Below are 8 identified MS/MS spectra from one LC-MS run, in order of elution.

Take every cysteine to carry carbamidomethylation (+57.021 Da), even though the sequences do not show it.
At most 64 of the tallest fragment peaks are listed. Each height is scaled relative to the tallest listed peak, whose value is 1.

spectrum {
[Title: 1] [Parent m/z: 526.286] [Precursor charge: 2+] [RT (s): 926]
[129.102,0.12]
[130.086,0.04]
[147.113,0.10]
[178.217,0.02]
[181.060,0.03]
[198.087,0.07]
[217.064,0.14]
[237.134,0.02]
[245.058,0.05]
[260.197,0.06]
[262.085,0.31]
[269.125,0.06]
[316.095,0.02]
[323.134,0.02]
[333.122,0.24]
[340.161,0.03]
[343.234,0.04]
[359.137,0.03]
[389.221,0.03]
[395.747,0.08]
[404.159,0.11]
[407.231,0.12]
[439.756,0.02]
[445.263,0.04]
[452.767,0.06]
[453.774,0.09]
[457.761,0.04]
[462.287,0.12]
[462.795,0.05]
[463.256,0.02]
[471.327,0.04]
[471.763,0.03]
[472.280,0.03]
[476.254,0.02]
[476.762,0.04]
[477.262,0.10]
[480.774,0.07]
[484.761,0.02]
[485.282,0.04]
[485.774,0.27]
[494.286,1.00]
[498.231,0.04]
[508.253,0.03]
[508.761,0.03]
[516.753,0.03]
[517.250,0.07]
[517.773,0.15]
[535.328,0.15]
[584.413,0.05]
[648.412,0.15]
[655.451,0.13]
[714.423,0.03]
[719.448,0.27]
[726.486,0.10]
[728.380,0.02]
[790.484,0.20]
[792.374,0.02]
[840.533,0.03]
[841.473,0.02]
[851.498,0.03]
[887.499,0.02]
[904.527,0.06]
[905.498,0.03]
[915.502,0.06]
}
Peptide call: M[Oxidation]NAAIKM[Oxidation]LK
Estimated probability: 99%
Close rivals: none
Molecular formula: C44H82N12O13S2
Share of listed intensity explained: 71%
Bonds covered: 8 of 8
Ions assigned:
ion	m/z
y(1)-H2O	129.102
y(1)-NH3	130.086
y(1)	147.113
b(2)-CH4SO	198.087
b(2)-NH3	245.058
y(2)	260.197
b(2)	262.085
b(3)-CH4SO	269.125
b(3)-NH3	316.095
b(3)	333.122
b(4)-CH4SO	340.161
y(3)-CH4SO	343.234
y(3)-H2O	389.221
y(7)²⁺	395.747
b(4)	404.159
y(3)	407.231
y(8)²⁺	452.767
y(4)-CH4SO	471.327
precursor-CH4SO²⁺	494.286
precursor-NH3²⁺	517.773
y(4)	535.328
y(5)-CH4SO	584.413
y(5)	648.412
y(6)-CH4SO	655.451
y(6)	719.448
y(7)-CH4SO	726.486
b(7)-CH4SO	728.380
y(7)	790.484
b(7)	792.374
y(8)-CH4SO	840.533
y(8)-NH3	887.499
y(8)	904.527

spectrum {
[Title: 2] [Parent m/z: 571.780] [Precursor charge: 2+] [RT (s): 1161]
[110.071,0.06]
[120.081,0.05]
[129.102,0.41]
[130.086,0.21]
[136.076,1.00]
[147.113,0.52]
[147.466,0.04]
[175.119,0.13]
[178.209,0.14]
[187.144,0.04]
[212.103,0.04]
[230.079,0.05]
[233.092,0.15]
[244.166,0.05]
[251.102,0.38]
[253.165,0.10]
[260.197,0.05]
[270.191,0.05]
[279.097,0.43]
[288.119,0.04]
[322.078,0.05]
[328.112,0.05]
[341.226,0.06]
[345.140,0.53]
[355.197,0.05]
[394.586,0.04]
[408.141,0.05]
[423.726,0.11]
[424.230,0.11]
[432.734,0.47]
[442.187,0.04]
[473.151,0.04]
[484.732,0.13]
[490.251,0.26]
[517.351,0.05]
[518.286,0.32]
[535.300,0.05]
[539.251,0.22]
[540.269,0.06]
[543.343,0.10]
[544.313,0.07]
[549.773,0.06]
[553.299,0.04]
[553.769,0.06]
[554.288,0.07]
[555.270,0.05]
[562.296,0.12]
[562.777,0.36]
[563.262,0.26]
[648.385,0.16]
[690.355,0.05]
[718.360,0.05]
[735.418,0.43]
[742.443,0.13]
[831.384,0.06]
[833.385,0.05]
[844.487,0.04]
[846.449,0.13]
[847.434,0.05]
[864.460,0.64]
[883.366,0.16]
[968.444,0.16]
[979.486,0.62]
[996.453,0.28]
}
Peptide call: YDESMRTIK
Estimated probability: 99%
Close rivals: none
Molecular formula: C48H79N13O17S
Share of listed intensity explained: 68%
Bonds covered: 7 of 8
Ions assigned:
ion	m/z
y(1)-H2O	129.102
y(1)-NH3	130.086
imm(Y)	136.076
y(1)	147.113
a(2)	251.102
y(2)	260.197
b(2)	279.097
b(3)	408.141
y(7)-H2O²⁺	423.726
y(7)-H2O²⁺ M+1	424.230
y(7)²⁺	432.734
b(7)²⁺	442.187
y(8)²⁺	490.251
y(4)	517.351
precursor-H2O²⁺	562.777
precursor-NH3²⁺	563.262
y(5)	648.385
y(6)	735.418
y(7)-H2O	846.449
y(7)-NH3	847.434
y(7)	864.460
b(7)	883.366
a(8)	968.444
y(8)	979.486
b(8)	996.453

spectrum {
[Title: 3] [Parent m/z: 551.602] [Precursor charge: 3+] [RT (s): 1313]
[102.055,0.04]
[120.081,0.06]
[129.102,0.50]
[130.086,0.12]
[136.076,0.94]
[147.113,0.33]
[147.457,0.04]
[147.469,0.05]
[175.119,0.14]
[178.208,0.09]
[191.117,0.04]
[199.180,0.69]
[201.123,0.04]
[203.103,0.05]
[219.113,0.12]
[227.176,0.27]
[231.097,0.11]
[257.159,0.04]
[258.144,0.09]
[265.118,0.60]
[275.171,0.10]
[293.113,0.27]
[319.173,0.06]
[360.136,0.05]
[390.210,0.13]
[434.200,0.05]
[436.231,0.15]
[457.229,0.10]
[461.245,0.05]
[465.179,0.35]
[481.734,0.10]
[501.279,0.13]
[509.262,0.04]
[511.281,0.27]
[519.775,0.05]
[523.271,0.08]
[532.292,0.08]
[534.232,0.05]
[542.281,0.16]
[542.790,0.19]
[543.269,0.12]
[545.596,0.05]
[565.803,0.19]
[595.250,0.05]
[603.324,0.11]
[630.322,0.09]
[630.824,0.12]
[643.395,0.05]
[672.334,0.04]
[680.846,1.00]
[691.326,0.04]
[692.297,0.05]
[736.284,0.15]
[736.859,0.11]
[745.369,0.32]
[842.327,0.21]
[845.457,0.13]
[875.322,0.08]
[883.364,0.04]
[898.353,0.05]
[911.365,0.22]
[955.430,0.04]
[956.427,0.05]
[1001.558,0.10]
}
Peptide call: YETEEGVNKAAWQK
Estimated probability: 99%
Close rivals: none
Molecular formula: C73H109N19O25
Share of listed intensity explained: 56%
Bonds covered: 10 of 13
Ions assigned:
ion	m/z
imm(E)	102.055
y(1)-H2O	129.102
y(1)-NH3	130.086
imm(Y)	136.076
y(1)	147.113
int ET-CO	203.103
int ET	231.097
y(2)-H2O	257.159
y(2)-NH3	258.144
a(2)	265.118
y(2)	275.171
b(2)	293.113
int ETE	360.136
y(9)²⁺	501.279
y(4)	532.292
precursor-H2O³⁺	545.596
y(10)²⁺	565.803
y(5)	603.324
y(11)²⁺	630.322
y(11)²⁺ M+1	630.824
y(12)-NH3²⁺	672.334
y(12)²⁺	680.846
y(13)-NH3²⁺	736.859
y(13)²⁺	745.369
y(7)	845.457
y(9)	1001.558

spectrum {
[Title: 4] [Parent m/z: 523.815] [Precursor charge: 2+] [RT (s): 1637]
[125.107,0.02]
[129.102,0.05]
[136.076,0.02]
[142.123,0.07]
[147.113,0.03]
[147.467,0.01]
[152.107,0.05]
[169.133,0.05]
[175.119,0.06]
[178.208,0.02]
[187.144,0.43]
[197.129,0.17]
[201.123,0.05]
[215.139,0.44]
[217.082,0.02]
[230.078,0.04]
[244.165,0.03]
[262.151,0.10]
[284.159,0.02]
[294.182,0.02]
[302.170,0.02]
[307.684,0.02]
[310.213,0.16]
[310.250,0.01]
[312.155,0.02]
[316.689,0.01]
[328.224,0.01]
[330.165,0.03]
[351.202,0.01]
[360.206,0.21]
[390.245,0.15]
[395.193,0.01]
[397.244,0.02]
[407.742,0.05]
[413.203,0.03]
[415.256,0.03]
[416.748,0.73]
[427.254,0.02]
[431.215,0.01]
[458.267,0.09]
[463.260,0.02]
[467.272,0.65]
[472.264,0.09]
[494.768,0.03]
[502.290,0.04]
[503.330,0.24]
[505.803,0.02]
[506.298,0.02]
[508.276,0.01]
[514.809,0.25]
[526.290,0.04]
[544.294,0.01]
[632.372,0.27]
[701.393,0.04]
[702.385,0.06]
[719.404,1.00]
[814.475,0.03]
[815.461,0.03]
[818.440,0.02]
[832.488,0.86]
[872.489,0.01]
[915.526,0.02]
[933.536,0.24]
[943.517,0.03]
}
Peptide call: LTLSELKSR
Estimated probability: 99%
Close rivals: none
Molecular formula: C45H83N13O15
Share of listed intensity explained: 89%
Bonds covered: 8 of 8
Ions assigned:
ion	m/z
y(1)	175.119
a(2)	187.144
b(2)-H2O	197.129
int LS	201.123
b(2)	215.139
int SE	217.082
y(2)	262.151
int TLS-H2O	284.159
int TLS	302.170
y(5)-H2O²⁺	307.684
b(3)-H2O	310.213
int LSE-H2O	312.155
y(5)²⁺	316.689
b(3)	328.224
int LSE	330.165
y(6)-H2O²⁺	351.202
y(6)²⁺	360.206
y(3)	390.245
b(4)-H2O	397.244
y(7)-H2O²⁺	407.742
b(4)	415.256
y(7)²⁺	416.748
int TLSE	431.215
y(8)-H2O²⁺	458.267
y(8)²⁺	467.272
y(4)	503.330
precursor-H2O²⁺	514.809
b(5)-H2O	526.290
b(5)	544.294
y(5)	632.372
y(6)-H2O	701.393
y(6)	719.404
y(7)-H2O	814.475
y(7)-NH3	815.461
y(7)	832.488
y(8)-H2O	915.526
y(8)	933.536

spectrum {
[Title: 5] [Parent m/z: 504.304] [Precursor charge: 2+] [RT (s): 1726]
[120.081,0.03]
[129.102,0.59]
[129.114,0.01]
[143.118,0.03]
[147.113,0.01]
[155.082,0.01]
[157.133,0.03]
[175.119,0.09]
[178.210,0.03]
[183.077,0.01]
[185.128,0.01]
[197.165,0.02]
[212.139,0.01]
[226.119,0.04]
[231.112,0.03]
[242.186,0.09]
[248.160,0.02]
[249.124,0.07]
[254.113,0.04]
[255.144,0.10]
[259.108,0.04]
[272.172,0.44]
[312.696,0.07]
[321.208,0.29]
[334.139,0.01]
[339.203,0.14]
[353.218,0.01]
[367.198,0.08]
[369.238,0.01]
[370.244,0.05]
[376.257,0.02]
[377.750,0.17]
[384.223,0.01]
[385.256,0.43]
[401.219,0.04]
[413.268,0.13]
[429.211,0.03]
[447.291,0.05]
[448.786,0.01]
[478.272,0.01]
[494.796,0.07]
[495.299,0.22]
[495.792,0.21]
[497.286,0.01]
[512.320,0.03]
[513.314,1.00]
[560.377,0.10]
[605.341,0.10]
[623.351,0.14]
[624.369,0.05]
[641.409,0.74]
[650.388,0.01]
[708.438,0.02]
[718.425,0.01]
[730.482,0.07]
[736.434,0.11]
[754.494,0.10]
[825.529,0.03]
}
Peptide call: [Gln->pyro-Glu]-QAALKQLPR
Estimated probability: 99%
Close rivals: none
Molecular formula: C45H78N14O12
Share of listed intensity explained: 78%
Bonds covered: 8 of 8
Ions assigned:
ion	m/z
imm(R)	129.114
a(2)	155.082
int AL-CO	157.133
y(1)	175.119
b(2)	183.077
int AL	185.128
a(3)	226.119
int LK	242.186
b(3)	254.113
y(2)-NH3	255.144
y(2)	272.172
y(5)-NH3²⁺	312.696
y(5)²⁺	321.208
a(4)	339.203
b(4)	367.198
y(6)-NH3²⁺	369.238
int LKQ	370.244
y(6)²⁺	377.750
y(3)	385.256
y(7)²⁺	413.268
y(8)²⁺	448.786
y(4)-H2O	495.299
precursor-NH3²⁺	495.792
y(4)	513.314
b(6)-H2O	605.341
b(6)	623.351
y(5)	641.409
a(7)	708.438
b(7)-H2O	718.425
b(7)	736.434
y(6)	754.494
y(7)	825.529
Looks chimeric with: EFGILAKTK/2 at m/z 503.80, with y(1) 147.113, y(2) 248.160, b(3) 334.139, y(3) 376.257, y(4) 447.291, y(5) 560.377, y(7) 730.482

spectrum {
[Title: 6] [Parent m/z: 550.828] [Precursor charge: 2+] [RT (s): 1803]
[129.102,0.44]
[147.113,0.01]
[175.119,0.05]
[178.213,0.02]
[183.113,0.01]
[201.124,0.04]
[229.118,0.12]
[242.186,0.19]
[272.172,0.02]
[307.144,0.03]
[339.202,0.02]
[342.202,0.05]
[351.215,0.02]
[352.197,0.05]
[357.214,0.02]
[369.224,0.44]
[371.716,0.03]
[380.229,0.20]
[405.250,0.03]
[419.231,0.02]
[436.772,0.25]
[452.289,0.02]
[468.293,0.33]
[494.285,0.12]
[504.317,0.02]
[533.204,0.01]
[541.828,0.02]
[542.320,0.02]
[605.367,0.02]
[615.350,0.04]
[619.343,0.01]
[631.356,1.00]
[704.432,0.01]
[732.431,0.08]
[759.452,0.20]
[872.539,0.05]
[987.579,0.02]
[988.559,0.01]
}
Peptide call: LDLKYVPPR
Estimated probability: 99%
Close rivals: none
Molecular formula: C52H85N13O13
Share of listed intensity explained: 84%
Bonds covered: 8 of 8
Ions assigned:
ion	m/z
y(1)	175.119
a(2)	201.124
b(2)	229.118
int LK	242.186
y(2)	272.172
b(3)	342.202
y(3)-H2O	351.215
y(3)-NH3	352.197
int DLK	357.214
y(3)	369.224
y(6)-NH3²⁺	371.716
y(6)²⁺	380.229
int LKY	405.250
y(7)²⁺	436.772
b(4)-H2O	452.289
y(4)	468.293
y(8)²⁺	494.285
int LKYV	504.317
precursor-H2O²⁺	541.828
precursor-H2O²⁺ M+1	542.320
b(5)-H2O	615.350
y(5)	631.356
a(6)	704.432
b(6)	732.431
y(6)	759.452
y(7)	872.539

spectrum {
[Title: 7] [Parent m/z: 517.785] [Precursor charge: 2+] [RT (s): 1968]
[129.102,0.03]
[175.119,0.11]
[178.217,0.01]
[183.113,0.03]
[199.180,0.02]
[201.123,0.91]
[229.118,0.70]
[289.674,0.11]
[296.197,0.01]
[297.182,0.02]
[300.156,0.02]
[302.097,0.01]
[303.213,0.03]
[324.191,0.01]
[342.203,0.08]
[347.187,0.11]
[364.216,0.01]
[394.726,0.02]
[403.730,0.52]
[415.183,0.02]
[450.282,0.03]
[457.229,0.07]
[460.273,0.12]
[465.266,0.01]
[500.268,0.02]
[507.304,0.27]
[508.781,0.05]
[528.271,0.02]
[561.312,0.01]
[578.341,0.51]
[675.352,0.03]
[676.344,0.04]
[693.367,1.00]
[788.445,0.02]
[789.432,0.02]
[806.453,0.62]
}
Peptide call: DLLDAGFKR
Estimated probability: 99%
Close rivals: none
Molecular formula: C46H75N13O14
Share of listed intensity explained: 97%
Bonds covered: 8 of 8
Ions assigned:
ion	m/z
y(1)	175.119
a(2)	201.123
b(2)	229.118
y(5)²⁺	289.674
int LDA	300.156
y(2)	303.213
b(3)-H2O	324.191
b(3)	342.203
y(6)²⁺	347.187
y(7)-H2O²⁺	394.726
y(7)²⁺	403.730
y(3)	450.282
b(4)	457.229
y(8)²⁺	460.273
a(5)	500.268
y(4)	507.304
precursor-H2O²⁺	508.781
b(5)	528.271
y(5)-NH3	561.312
y(5)	578.341
y(6)-H2O	675.352
y(6)-NH3	676.344
y(6)	693.367
y(7)-H2O	788.445
y(7)-NH3	789.432
y(7)	806.453

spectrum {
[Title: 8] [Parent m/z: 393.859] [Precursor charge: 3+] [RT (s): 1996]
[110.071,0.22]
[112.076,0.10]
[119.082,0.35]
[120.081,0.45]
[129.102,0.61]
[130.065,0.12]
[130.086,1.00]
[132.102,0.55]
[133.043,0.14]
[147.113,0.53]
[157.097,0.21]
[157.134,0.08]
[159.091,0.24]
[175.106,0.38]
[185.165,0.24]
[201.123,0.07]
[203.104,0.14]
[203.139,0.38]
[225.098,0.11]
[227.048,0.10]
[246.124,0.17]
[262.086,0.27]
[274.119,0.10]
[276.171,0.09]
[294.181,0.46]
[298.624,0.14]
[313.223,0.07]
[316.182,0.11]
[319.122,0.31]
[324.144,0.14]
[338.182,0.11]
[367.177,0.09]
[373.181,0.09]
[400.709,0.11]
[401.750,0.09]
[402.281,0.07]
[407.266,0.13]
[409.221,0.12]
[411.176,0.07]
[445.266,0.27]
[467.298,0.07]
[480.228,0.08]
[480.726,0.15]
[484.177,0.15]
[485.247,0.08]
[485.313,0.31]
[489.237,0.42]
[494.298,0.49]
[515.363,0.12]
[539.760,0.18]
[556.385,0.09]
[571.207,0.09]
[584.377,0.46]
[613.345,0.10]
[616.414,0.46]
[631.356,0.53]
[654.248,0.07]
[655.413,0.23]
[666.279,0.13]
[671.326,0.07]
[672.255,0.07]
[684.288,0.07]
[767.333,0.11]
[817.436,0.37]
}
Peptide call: TTCWHSLFK
Estimated probability: 99%
Close rivals: none
Molecular formula: C54H78N14O14S
Share of listed intensity explained: 58%
Bonds covered: 8 of 8
Ions assigned:
ion	m/z
imm(H)	110.071
imm(F)	120.081
y(1)-H2O	129.102
y(1)-NH3	130.086
imm(C(cam))	133.043
y(1)	147.113
imm(W)	159.091
a(2)	175.106
int SL	201.123
b(2)	203.104
int HS	225.098
int TC	262.086
y(2)-H2O	276.171
y(2)	294.181
y(5)²⁺	316.182
int WH	324.144
int HSL	338.182
y(6)-NH3²⁺	400.709
y(3)	407.266
y(6)²⁺	409.221
int WHS	411.176
y(7)-H2O²⁺	480.228
y(7)-NH3²⁺	480.726
int CWH	484.177
int HSLF	485.247
y(7)²⁺	489.237
y(4)	494.298
y(8)²⁺	539.760
int CWHS	571.207
y(5)-H2O	613.345
y(5)	631.356
y(6)	817.436

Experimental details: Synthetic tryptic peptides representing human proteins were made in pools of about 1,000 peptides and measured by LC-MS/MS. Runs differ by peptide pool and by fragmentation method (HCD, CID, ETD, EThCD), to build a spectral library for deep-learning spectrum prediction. Sample conditions: run type: standard; material: synthetic tryptic peptide pool. The fragmentation method was HCD, and the measurements were made on Orbitrap Fusion ETD. No biological sample was used; the peptides were synthesised.